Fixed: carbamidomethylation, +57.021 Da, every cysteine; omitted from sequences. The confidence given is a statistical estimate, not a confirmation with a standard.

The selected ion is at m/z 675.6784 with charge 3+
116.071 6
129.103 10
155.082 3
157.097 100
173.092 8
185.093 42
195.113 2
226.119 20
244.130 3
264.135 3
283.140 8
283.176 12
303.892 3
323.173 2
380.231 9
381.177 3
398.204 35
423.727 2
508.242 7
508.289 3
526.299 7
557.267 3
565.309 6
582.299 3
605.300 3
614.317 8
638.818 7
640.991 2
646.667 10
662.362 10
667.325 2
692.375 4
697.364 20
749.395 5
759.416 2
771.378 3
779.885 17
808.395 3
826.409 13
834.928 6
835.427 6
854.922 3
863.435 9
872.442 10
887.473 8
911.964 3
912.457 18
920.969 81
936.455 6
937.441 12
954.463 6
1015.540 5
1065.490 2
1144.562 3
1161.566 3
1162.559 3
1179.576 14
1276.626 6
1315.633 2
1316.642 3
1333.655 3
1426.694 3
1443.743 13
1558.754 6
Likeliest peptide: SPPGKPQGPPQQEGNKPQGP (confidence 0.99)
Theoretical neutral mass: 2024.0076 Da
Precursor mass error: +2.9 ppm
Share of listed intensity explained: 88%
Bond coverage: 14 of 19
Protein match: Basic salivary proline-rich protein 4 (PRB4, P10163)
Location: 241-260
Species: Homo sapiens
Measured neutral mass: 2024.013 Da
Peaks accounted for:
- a_2, 157.097
- y_18(2+), 920.969
- b_2, 185.093
- y_4, 398.204
- internal-PQ, 226.119
- y_7, 697.364
- y_18-NH3(2+), 912.457
- y_15(2+), 779.885
- y_11, 1179.576
- y_8, 826.409
- y_9-NH3, 937.441
- internal-PGK, 283.176
- y_19(3+), 646.667
- y_17(2+), 872.442
- internal-PPGK, 380.231
- y_17-H2O(2+), 863.435
- y_3-H2O, 283.140
- y_2, 173.092
- y_18(3+), 614.317
- y_5, 526.299
- y_12(2+), 638.818
- y_15, 1558.754
- y_16-NH3(2+), 835.427
- y_9, 954.463
- y_1, 116.071
- internal-PGKPQG, 565.309
- y_9-H2O, 936.455
- y_16-H2O(2+), 834.928
- y_12, 1276.626
- b_8, 749.395
- b_7, 692.375
- y_11-NH3, 1162.559
- y_11-H2O, 1161.566
- y_8-H2O, 808.395
- b_3-H2O, 264.135
- y_13, 1333.655
- y_18-H2O(2+), 911.964
- internal-PGKPQ, 508.289
- y_2-H2O, 155.082
- y_4-NH3, 381.177
- y_15-NH3(2+), 771.378
- y_13-H2O isotope, 1316.642
- y_13(2+), 667.325
- internal-PP, 195.113
- b_9(2+), 423.727
- internal-PPQ, 323.173
- y_13-H2O, 1315.633
- y_10-NH3, 1065.490

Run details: The sample is from Homo sapiens. Conditions of this sample: material: stimulated saliva; extract: LysC and trypsin digest; method: nano-LC C18 reversed phase, Q Exactive HF, top12 DDA HCD. Acquired with HCD fragmentation.